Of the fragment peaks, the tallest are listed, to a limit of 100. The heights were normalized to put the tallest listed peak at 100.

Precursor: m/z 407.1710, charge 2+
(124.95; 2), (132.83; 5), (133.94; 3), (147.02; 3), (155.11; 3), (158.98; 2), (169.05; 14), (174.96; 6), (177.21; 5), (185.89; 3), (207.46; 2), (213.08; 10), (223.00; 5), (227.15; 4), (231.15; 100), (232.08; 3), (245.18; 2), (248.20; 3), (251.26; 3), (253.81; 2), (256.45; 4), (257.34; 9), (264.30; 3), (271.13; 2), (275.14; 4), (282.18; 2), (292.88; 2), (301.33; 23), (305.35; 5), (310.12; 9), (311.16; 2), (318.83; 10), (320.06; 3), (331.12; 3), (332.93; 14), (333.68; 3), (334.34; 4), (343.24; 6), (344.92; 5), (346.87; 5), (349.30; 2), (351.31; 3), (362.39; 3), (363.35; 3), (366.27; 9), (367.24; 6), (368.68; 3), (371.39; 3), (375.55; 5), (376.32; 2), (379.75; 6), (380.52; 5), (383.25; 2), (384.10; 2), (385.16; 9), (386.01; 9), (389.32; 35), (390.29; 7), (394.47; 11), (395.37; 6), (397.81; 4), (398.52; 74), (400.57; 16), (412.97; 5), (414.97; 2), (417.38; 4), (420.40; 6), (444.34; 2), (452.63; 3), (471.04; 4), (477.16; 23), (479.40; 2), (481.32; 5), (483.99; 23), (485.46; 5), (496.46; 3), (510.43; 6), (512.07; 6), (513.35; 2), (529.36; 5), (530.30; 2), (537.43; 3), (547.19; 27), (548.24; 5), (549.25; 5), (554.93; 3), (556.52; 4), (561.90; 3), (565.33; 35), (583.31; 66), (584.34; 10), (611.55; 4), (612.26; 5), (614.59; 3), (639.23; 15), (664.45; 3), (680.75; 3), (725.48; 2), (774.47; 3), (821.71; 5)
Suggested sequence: SSGTSYPD
Posterior probability: 99%
PTMs: none | Chemical formula: C33H48N8O16 | Monoisotopic mass: 812.3188 Da | Intensity explained: 39% | Observed mass: 812.327 Da | Termini: one end was not made by the enzyme
Peak annotations:
231.15: y_2
398.52: p-H2O++
583.31: b_6
565.33: b_6-H2O
639.23: y_6
394.47: y_3
584.34: b_6 isotope
213.08: y_2-H2O
481.32: y_4

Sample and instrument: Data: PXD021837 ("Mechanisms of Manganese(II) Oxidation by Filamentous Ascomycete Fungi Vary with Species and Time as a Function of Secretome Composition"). Proteins were digested with trypsin. Acquisition was done on LTQ Orbitrap. Fragment m/z values are accurate only to about 0.5.